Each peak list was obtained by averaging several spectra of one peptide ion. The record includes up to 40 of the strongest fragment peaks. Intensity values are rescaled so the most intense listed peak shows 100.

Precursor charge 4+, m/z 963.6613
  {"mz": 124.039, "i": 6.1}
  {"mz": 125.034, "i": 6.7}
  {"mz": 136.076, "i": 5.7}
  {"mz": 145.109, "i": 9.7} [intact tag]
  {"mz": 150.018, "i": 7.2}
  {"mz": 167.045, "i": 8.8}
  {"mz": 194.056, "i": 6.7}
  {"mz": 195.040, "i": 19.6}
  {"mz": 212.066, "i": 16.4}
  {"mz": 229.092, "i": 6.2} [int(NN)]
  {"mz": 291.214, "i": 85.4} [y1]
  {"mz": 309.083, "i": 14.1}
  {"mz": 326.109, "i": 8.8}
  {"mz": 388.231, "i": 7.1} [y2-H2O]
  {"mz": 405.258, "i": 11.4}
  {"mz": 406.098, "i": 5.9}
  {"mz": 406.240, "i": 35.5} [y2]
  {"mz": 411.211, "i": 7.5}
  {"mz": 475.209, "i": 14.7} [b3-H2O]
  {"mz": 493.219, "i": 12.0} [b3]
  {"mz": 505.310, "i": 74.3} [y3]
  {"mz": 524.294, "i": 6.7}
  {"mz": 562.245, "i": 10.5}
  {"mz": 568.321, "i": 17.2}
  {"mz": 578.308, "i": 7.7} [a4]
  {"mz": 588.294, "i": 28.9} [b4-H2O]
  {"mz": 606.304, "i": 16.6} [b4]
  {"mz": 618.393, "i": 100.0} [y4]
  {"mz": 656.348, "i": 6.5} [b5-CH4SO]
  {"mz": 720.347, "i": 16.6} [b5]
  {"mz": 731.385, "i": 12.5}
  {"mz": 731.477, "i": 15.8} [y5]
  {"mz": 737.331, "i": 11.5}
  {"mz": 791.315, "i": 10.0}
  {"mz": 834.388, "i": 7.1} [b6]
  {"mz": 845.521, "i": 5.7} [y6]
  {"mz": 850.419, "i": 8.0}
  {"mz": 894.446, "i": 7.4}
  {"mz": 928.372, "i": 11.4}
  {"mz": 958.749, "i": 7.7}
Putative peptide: (itraq4)-M(ox)NSINNDDDNNNNDDNNNNDNNNNNNIIVDK(itraq4) [fairly high, 90%]
Mods: an iTRAQ 4-plex tag on the N-terminus, oxidation on M1 and an iTRAQ 4-plex tag on K31 | Formula: C141[13C]6H231N51[15N]2O67S | Monoisotopic mass: 3850.6161 Da | Intensity explained: 66% | Backbone bonds with an ion: 10 of 30

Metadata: Sample organism: Plasmodium falciparum. Fragmented using HCD.